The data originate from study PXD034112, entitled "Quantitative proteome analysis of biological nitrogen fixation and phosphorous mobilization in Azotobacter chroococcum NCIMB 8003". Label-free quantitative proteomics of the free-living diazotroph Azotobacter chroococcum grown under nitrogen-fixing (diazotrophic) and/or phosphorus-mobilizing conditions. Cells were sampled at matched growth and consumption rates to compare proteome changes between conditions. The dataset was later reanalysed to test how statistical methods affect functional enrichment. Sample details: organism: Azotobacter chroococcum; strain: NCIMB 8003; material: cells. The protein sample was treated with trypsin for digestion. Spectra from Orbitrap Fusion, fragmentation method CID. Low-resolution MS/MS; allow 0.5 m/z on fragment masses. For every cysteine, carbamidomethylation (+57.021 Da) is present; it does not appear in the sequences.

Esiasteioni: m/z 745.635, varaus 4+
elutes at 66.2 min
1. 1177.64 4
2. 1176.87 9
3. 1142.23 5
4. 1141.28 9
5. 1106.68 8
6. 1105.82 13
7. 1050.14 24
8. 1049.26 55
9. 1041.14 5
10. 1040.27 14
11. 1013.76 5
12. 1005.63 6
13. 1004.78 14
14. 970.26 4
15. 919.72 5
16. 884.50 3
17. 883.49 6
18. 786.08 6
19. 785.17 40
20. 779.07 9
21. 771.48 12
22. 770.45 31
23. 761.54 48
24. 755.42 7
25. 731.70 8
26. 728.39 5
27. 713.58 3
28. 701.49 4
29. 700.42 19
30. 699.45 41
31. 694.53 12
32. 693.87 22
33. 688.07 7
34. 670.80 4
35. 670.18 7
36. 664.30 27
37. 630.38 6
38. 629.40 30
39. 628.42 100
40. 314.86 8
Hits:
1. GSWQVVPFHHLFGSEETSALAAPVQER (good)
PTMs: none; Formula: C135H199N37O40; Share of listed intensity explained: 67%; Bonds covered: 7 of 26; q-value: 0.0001; Neutral mass: 2978.511 Da; Residues the ladder does not order: G1-E16, P23-R27
Fragment ions: y5 628.42, y5++ 314.86, y6 699.45, y7 770.45, b16++ 919.72, b17++ 970.26, b18++ 1013.76, b19++ 1049.26, b20++ 1105.82, b21++ 1141.28, b22++ 1176.87, b22+++ 785.17, b18-H2O++ 1004.78, y19+++ or b19-H2O+++ 693.87, y19++ or b19-H2O++ 1040.27, y5 M+1 629.40, y6 M+1 700.42, y7 M+1 771.48